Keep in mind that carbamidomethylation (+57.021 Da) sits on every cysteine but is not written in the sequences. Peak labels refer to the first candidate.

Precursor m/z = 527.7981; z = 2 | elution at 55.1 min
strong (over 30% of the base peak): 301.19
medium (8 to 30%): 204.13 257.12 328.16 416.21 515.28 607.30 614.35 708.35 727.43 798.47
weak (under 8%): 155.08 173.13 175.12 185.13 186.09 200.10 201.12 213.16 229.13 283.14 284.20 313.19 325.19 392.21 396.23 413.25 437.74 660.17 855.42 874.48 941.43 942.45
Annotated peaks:
204.13 → y2 +GK
301.19 → y3 +P
416.21 → y4 +D
515.28 → y5 +V
614.35 → y6 +V
727.43 → y7 +L
798.47 → y8 +A
257.12 → b3 +AGQ
328.16 → b4 +A
229.13 → a3
155.08 → int(PG)
185.13 → int(AL)
186.09 → int(GQ)
200.10 → int(QA)
213.16 → int(LV)
313.19 → int(QAL)
Proposed sequence: AGQALVVDPGK
ID confidence: 99%
Modified residues: none; Formula: C46H79N13O15; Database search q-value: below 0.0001; From protein: Multidrug transporter (PA0359, Q9I6D5); Species: Pseudomonas aeruginosa; Measured neutral mass: 1053.582 Da

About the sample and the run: Species: Pseudomonas aeruginosa PAO1. Sample details: material: cells; medium: M9 minimal medium; time: 16 h (mid-log phase). Proteins were subjected to digestion with trypsin. Measured on Q Exactive.